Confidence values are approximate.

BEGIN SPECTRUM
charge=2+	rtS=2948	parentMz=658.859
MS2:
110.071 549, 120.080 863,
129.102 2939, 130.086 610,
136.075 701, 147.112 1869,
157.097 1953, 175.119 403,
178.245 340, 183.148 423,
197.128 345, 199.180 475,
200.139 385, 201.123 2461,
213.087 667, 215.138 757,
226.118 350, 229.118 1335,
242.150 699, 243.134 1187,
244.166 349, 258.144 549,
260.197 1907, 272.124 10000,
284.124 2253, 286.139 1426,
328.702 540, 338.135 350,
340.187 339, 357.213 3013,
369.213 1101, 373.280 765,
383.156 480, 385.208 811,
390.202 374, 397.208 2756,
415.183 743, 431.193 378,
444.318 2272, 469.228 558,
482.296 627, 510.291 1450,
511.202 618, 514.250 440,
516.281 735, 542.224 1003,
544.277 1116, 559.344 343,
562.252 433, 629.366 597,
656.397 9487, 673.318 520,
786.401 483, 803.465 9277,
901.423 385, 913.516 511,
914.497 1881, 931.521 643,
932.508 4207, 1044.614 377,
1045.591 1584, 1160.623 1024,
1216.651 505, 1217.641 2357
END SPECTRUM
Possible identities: {"VGDLQ(deam)FPDALLK": "99%"}
Modified residues: deamidation on Q5
Bonds covered: 11 of 11
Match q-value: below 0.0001
Measured neutral mass: 1315.703 Da
Stretches of unproven order: none
Labelled peaks:
120.080,immonium F
129.102,a2
130.086,y1-NH3
147.112,y1
157.097,b2
201.123,int. DL-CO
213.087,int. PD
215.138,int. LQ(deam)-CO
229.118,int. DL
243.134,int. LQ(deam)
260.197,y2
272.124,b3
284.124,int. PDA
286.139,int. GDL
328.702,y6²⁺
357.213,a4
373.280,y3
385.208,b4
390.202,int. LQ(deam)F
397.208,int. PDAL
415.183,int. GDLQ(deam)
431.193,int. FPDA
444.318,y4
510.291,int. PDALL
514.250,b5
559.344,y5
656.397,y6
803.465,y7
914.497,y8-H2O
932.508,y8
1045.591,y9
1160.623,y10
1217.641,y11

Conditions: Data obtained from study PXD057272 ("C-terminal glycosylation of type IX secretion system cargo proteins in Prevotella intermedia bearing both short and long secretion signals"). Organism of origin: Prevotella intermedia ATCC 25611 = DSM 20706. Sample conditions: strain: ATCC 25611; medium: brain-heart infusion and tryptic soy broth with hemin, vitamin K and cysteine; time: 24 h growth. Digestion: trypsin. Mass spectrometer used: Orbitrap Fusion Lumos.